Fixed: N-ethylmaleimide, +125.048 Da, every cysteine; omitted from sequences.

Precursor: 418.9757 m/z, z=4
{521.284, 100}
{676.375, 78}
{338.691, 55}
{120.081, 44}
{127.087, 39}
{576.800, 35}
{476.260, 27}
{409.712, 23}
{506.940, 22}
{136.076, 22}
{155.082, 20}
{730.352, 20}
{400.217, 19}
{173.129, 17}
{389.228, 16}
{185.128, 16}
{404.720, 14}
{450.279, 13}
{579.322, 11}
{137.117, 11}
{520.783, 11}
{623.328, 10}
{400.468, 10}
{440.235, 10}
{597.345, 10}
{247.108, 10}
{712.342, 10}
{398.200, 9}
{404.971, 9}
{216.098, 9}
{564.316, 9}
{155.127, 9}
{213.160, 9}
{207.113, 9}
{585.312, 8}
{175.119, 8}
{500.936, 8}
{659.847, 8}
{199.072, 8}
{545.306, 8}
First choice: GPSLGHTAYIPEK[+8.0142]ER[+10.0083]
ID confidence: fairly high, 85%
Modified residues: a heavy SILAC label on K13 and a heavy SILAC label on R15
Molecular formula: C61[13C]12H115N15[15N]6O23
Theoretical neutral mass: 1671.8699 Da
Precursor error: +2.2 ppm
Bonds covered: 7 of 14
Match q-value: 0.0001
Neutral mass: 1671.874 Da
Order not shown by the fragments: S3-L4, G5-I10, K13-E14
Fragment annotation:
m/z 185.128: y1
m/z 450.279: y3
m/z 579.322: y4
m/z 676.375: y5
m/z 338.691: y5^2+
m/z 659.847: y11^2+
m/z 440.235: y11^3+
m/z 506.940: y13^3+
m/z 404.720: y14^4+
m/z 155.082: b2
m/z 127.087: a2
m/z 136.076: imm. Y
m/z 404.971: y14^4+ iso1

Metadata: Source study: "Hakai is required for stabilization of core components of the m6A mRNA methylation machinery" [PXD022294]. This sample is of Drosophila melanogaster origin. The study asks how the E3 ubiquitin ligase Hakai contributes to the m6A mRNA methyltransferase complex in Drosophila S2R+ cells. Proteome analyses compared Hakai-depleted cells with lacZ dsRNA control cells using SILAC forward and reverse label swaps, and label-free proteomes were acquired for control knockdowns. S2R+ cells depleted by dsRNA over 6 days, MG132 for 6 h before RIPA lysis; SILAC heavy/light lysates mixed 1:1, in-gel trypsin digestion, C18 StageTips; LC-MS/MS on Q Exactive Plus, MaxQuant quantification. Experimental condition: strain: S2R+; material: cells; silac mix: Hakai knockdown (heavy) vs lacZ control knockdown (light), forward. Proteolysis: trypsin. Note that the data were acquired on Q Exactive Plus with HCD fragmentation.